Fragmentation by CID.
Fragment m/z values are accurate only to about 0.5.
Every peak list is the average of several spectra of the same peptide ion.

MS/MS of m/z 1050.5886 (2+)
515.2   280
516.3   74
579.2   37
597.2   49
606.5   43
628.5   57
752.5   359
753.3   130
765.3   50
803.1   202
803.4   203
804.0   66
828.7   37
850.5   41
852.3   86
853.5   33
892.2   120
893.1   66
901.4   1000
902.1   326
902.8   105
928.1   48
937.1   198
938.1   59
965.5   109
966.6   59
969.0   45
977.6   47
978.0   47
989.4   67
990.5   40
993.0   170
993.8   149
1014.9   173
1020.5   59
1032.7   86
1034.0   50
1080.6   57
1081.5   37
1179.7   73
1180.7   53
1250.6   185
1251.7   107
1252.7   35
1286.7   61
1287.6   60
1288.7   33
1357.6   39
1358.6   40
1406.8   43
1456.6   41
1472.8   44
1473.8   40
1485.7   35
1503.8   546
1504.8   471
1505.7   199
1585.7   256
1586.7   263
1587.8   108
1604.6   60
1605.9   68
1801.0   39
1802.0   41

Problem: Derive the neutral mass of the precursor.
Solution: 2099.163 Da; that is (m/z − 1.00728) times 2.

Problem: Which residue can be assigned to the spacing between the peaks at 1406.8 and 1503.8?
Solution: Difference 97.0, in line with proline (P) (residue mass 97.1).

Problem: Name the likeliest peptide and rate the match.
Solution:
1. DIAPVTPGVAVDLSHIPTAVK: almost certain

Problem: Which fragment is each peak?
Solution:
ion	m/z
y18^2	901.4
y15	1503.8
y15 13C	1504.8
y15^2	752.5
y5	515.2
b16 13C	1586.7
b16	1585.7
y16^2	803.4
y12	1250.6
y20^2	993.0
y18-H2O^2 or b18^2	892.2
y9	965.5
y12 13C	1251.7
y8	852.3
y5 13C	516.3
y11	1179.7
y9 13C	966.6
b11	1020.5
y10	1080.6
y11 13C	1180.7
y7	765.3
b6	597.2
b15	1472.8
y14	1406.8
y18 13C	1802.0
b9	850.5
b15 13C	1473.8
y18	1801.0
y10 13C	1081.5
b6-H2O	579.2
y15-H2O	1485.7